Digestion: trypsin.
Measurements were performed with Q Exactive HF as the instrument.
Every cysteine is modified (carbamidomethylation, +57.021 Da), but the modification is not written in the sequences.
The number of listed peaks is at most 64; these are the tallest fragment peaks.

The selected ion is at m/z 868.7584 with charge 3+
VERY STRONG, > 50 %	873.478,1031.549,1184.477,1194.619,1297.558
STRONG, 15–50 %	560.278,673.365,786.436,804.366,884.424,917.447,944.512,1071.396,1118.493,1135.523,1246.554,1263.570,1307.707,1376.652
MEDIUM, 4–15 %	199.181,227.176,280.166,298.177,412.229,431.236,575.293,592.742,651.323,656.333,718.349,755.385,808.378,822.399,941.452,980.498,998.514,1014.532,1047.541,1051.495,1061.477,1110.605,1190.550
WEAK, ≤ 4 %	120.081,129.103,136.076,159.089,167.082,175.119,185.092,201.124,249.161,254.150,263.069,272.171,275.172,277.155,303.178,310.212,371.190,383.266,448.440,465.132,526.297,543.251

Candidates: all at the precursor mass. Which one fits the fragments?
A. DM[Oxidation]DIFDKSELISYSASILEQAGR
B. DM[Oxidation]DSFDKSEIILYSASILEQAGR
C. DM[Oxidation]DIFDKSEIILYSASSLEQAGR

The peptide is DM[Oxidation]DSFDKSEIILYSASILEQAGR (B). For the b and y ions, the match counts are 11 for A, 17 for B and 6 for C.

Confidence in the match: 0.99
Peak annotations:
120.08 → immonium F
136.08 → immonium Y
175.12 → y1
199.18 → int. II-CO
201.12 → int. SI
227.18 → int. II
249.16 → int. LY-CO
263.07 → b2
277.16 → int. LY
303.18 → y3
371.19 → int. LEQ
431.24 → y4
465.13 → b4
543.25 → y5-NH3
560.28 → y5
592.74 → b10++
656.33 → y6-NH3
673.37 → y6
786.44 → y7
873.48 → y8
944.51 → y9
1014.53 → y10-NH3
1031.55 → y10
1071.40 → b9
1184.48 → b10
1194.62 → y11
1297.56 → b11
1307.71 → y12